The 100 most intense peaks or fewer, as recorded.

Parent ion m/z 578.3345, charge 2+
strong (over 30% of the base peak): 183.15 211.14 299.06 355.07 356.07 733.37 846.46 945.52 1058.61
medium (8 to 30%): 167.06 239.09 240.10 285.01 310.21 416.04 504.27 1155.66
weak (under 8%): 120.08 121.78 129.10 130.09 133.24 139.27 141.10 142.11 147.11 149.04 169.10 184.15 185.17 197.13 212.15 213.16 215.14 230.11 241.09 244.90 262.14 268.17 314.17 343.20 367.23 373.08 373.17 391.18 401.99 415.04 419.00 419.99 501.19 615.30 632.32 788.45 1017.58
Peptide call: PLVLTQLEDK
Confidence in the match: 99%
Formula: C52H90N12O17; Calculated monoisotopic mass: 1154.6547 Da; Error: -0.2 ppm; Share of listed intensity explained: 59%; Protein match: Inhibitor of Bruton tyrosine kinase (LOC113505014, A0A7E5WT48); Protein positions: 1187-1196; Taxon: Trichoplusia ni; Precursor neutral mass: 1154.654 Da
What each peak is:
y1-H2O	129.10
y1-NH3	130.09
y1	147.11
a2	183.15
a2 isotope	184.15
internal LV-CO	185.17
internal LT-H2O	197.13
b2	211.14
b2 isotope	212.15
internal LV	213.16
internal LT	215.14
internal TQ	230.11
y2	262.14
b3	310.21
internal LTQ	343.20
y3-H2O	373.17
y3	391.18
y4	504.27
y5-NH3	615.30
y5	632.32
y6	733.37
y7	846.46
y8	945.52
y9	1058.61
precursor	1155.66

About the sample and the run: Species listed for the study: Spodoptera frugiperda and Trichoplusia ni. The peptides come from proteins digested with trypsin. Peaks come from MaxQuant's processed lists, in which most multiply charged fragments are given as 1+.